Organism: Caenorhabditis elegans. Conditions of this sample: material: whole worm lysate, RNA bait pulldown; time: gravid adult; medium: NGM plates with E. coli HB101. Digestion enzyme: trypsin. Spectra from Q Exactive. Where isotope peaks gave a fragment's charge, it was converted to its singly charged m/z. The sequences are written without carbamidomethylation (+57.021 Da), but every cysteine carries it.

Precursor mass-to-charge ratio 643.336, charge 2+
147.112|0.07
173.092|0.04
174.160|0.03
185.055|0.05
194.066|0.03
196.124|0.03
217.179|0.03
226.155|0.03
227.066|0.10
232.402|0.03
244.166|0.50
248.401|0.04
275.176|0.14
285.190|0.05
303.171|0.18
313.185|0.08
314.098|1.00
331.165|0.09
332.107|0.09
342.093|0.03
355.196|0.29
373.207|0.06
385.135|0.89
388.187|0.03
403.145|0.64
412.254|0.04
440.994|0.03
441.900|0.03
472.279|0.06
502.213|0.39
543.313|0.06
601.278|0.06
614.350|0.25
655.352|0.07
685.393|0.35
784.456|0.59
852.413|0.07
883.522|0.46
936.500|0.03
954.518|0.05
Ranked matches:
  [Acetyl]-SDSAVVAAAVEPK, probability 99%
PTMs: acetylation on the N-terminus | Intensity explained: 84% | Organism: Caenorhabditis elegans | Observed mass: 1284.657 Da
Peak identities:
| m/z | ion |
|---|---|
| 147.112 | y1+ |
| 244.166 | y2+ |
| 373.207 | y3+ |
| 472.279 | y4+ |
| 543.313 | y5+ |
| 614.350 | y6+ |
| 685.393 | y7+ |
| 784.456 | y8+ |
| 883.522 | y9+ |
| 332.107 | b3+ |
| 403.145 | b4+ |
| 502.213 | b5+ |
| 601.278 | b6+ |
| 226.155 | y2-H2O+ |
| 355.196 | y3-H2O+ |
| 227.066 | b2-H2O+ |
| 314.098 | b3-H2O+ |
| 385.135 | b4-H2O+ |
| 313.185 | int VAAA |